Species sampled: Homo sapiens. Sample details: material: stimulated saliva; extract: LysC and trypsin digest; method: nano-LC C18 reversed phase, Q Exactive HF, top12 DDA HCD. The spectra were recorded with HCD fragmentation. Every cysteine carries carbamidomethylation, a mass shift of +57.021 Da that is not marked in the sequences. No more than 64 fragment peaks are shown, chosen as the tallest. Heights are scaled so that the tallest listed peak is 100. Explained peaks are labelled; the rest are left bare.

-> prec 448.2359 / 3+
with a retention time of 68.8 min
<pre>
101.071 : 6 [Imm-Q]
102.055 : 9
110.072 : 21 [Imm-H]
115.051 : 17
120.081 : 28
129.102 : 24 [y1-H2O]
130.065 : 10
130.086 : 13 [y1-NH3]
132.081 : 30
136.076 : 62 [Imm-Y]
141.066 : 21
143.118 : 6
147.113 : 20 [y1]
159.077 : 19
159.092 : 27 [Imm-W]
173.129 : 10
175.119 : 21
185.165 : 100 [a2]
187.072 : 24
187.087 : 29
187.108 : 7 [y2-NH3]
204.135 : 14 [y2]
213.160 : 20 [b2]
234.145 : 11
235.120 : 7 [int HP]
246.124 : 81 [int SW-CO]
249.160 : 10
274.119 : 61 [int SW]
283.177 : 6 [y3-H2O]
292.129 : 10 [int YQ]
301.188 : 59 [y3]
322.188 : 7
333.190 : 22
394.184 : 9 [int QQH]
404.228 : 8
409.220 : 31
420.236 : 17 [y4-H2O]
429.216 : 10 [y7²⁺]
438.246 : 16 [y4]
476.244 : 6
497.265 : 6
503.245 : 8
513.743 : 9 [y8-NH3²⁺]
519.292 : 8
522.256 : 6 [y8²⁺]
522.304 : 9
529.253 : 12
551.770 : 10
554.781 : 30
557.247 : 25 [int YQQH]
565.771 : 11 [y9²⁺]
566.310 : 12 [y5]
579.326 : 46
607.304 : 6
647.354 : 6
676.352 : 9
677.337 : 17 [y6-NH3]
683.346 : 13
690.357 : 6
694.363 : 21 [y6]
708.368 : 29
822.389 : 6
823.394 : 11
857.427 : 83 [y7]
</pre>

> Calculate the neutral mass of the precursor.
M = (m/z − 1.00728) × 3 = 1341.686 Da.

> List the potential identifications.
LVSWYQQHPGK (prob. 0.99)

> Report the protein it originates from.
Immunoglobulin lambda variable 2-23 (IGLV2-23, P01705), residues 53 to 63.